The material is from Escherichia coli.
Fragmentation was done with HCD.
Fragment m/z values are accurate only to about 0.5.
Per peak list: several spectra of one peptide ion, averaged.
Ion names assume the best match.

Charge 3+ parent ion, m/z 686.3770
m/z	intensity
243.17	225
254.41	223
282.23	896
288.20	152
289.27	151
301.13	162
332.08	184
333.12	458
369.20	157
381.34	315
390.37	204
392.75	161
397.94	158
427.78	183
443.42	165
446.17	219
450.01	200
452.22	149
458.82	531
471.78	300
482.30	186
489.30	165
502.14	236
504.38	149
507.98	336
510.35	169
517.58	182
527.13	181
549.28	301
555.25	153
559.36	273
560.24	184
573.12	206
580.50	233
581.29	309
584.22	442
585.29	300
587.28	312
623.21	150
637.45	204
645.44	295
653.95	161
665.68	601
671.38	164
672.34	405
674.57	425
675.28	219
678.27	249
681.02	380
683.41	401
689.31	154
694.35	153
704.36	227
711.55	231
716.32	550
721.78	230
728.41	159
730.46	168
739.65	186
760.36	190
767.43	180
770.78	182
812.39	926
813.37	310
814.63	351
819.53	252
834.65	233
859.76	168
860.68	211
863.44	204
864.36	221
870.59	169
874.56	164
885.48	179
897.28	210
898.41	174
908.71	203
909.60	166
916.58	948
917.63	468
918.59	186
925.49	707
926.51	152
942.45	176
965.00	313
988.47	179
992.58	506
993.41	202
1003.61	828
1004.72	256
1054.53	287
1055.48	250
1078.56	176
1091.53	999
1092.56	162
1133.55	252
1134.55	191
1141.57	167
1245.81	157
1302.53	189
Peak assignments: y3 at 333.12, y4 at 446.17, y5 at 559.36, y6 at 672.34, y7 at 819.53, y8 at 916.58, y8++ at 458.82, y9 at 1003.61, y18++ at 965.00, b6 at 584.22, b7 at 683.41, b8 at 812.39, b9 at 925.49, b10 at 1054.53, b11 at 1141.57, b16++ at 863.44, b8 iso1 at 813.37, y8 iso1 at 917.63, b9 iso1 at 926.51, y9 iso1 at 1004.72
Peptide: KPETGAVELESPFILLADK [99%]
Share of listed intensity explained: 31%; Bonds covered: 12 of 18; Protein match: Chaperonin GroEL (groEL, P0A6F5); Protein positions: 207-225